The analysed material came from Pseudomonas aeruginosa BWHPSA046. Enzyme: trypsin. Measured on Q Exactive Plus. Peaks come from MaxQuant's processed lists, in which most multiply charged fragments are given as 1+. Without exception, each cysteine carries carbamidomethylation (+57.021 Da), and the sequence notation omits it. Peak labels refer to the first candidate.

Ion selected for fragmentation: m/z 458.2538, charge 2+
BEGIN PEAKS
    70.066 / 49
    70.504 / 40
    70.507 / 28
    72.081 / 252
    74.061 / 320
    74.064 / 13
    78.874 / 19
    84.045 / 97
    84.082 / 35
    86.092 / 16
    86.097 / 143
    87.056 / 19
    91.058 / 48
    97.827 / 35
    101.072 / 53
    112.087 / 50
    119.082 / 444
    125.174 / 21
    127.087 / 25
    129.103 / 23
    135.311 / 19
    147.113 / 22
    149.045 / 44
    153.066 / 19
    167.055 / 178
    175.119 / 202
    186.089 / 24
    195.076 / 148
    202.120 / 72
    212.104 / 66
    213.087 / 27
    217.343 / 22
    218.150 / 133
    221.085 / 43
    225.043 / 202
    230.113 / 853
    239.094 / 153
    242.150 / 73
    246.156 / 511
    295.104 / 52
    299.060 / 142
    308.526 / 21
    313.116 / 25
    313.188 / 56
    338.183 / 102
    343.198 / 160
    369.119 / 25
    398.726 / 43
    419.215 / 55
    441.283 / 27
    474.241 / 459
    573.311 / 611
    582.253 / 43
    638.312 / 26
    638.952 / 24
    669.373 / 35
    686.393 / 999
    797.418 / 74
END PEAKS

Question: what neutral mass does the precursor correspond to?
Using (m/z − 1.00728) × 2, the mass is 914.493 Da.

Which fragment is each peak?
y1 +R = 175.119, y4 +GQN = 474.241, y5 +V = 573.311, y6 +L = 686.393, b2 +TQ = 230.113, b3 +L = 343.198, y6-NH3 = 669.373, y7-NH3 = 797.418, b2-H2O = 212.104, b2-NH3 = 213.087, a1 = 74.061, a2 = 202.120, int GQ = 186.089, int QL = 242.150, immonium V = 72.081, immonium Q-NH3 = 84.045, immonium L/I = 86.097, immonium N = 87.056, immonium Q = 101.072, immonium R-NH3 = 112.087

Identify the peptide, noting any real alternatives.
TQLVGQNR, fairly high, 95%